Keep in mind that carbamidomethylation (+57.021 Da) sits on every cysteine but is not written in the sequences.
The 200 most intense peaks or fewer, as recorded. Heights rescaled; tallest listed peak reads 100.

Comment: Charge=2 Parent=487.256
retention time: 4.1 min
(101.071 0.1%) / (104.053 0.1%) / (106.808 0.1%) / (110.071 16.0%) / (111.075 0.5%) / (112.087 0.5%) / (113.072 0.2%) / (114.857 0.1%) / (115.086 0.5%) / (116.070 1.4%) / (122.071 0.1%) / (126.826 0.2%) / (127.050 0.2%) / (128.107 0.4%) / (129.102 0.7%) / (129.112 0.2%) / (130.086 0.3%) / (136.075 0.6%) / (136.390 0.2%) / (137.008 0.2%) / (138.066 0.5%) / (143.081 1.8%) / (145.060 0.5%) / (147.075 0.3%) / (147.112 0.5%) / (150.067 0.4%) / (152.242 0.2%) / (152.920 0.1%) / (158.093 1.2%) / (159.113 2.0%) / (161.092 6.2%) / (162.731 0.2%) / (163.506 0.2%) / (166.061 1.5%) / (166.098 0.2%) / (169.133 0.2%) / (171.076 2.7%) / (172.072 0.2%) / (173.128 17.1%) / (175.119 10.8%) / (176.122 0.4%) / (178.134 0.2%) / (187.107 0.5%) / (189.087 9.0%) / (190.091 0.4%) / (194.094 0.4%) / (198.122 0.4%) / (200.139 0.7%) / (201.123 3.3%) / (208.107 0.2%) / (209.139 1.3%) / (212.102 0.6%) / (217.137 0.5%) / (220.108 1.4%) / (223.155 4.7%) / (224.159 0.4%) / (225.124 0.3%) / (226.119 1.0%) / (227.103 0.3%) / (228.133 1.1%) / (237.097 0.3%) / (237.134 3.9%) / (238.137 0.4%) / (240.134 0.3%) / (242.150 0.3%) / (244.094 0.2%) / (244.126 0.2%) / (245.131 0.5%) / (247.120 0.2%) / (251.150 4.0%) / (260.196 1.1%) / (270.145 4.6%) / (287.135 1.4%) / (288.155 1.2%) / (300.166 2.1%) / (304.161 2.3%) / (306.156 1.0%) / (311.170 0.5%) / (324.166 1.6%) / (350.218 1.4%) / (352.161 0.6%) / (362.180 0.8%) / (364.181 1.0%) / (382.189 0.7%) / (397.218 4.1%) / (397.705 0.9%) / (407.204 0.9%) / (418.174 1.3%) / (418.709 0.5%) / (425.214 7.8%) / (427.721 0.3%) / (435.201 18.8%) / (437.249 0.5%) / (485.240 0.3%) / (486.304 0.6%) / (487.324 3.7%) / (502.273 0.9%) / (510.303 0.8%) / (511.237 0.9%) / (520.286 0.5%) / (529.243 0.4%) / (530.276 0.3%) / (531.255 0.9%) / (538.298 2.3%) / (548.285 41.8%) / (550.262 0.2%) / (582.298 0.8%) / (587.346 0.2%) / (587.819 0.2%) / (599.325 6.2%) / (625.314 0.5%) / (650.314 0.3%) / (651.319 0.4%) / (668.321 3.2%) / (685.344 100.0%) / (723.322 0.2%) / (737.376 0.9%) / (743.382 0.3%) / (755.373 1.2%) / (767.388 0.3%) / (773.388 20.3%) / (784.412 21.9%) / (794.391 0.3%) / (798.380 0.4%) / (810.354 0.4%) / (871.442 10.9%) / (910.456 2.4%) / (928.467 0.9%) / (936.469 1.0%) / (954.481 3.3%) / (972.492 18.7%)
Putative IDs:
1) SISSPNVNR: highly likely, 95%
Chemical formula: C39H68N14O15; Calculated mass: 972.4989 Da; Bonds covered: 6 of 8; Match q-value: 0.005; Order not shown by the fragments: S1-I2, N6-V7
Marked peaks: y1 175.119 | y4 502.273 | y5 599.325 | y5++ 300.166 | y7 773.388 | b2 201.123 | b3 288.155 | b7 685.344 | y1-NH3 158.093 | y5-NH3 582.298 | y7-H2O 755.373 | b3-H2O 270.145 | b7-NH3 668.321 | a2 173.128 | internal-PN 212.102 | internal-PNV 311.170 | internal-PNVN 425.214 | imm. R-NH3 112.087 | imm. R 129.112 | y1 isotope 176.122

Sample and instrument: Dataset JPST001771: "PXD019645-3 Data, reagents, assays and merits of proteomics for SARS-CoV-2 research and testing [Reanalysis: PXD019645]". Experimental condition: material: cells. Digest: trypsin. Data acquired on Orbitrap Fusion Lumos.